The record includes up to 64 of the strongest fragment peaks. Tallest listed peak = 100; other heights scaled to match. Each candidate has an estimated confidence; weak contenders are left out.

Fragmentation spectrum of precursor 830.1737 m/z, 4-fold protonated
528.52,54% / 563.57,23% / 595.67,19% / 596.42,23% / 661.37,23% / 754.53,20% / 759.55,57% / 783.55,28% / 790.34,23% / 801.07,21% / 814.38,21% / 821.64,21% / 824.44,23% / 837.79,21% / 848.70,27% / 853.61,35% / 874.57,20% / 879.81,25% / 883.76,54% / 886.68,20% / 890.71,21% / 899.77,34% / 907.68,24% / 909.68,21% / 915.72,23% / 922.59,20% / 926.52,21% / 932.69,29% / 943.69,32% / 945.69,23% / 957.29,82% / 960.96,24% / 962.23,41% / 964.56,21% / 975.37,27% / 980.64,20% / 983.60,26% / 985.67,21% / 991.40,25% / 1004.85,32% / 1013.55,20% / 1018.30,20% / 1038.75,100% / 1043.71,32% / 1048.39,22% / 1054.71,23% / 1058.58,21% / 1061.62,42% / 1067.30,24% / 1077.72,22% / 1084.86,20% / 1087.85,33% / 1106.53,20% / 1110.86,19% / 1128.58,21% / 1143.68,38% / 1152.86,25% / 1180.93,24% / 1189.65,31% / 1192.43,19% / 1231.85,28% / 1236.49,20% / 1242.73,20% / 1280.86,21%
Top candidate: VTYKAPVPTGEVYFAENFDKGTLEGWALSK (confident, 99%)
Chemical formula: C155H229N35O46 | Monoisotopic mass: 3316.6656 Da | Mass error: +0.0 ppm | Explained intensity: 34% | Cleavages seen: 12 of 29 | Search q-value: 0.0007 | Measured neutral mass: 3316.666 Da
Annotation:
ion	m/z
y18^2	1038.75
y17^2	957.29
b7	759.55
y16^2	883.76
y10	1061.62
b11	1143.68
y19^2	1087.85
y9	1004.85
y11	1189.65
y22^2	1231.85
y20^2	1152.86
y7	790.34
y6	661.37
b5 or b11-H2O^2	563.57
b12	1242.73

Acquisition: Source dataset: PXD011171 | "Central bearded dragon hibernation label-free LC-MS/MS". Species sampled: Pogona vitticeps. Digestion enzyme: trypsin. Spectrometer: Orbitrap Fusion Lumos. Fragments were measured at unit resolution, so match them within 0.5 m/z.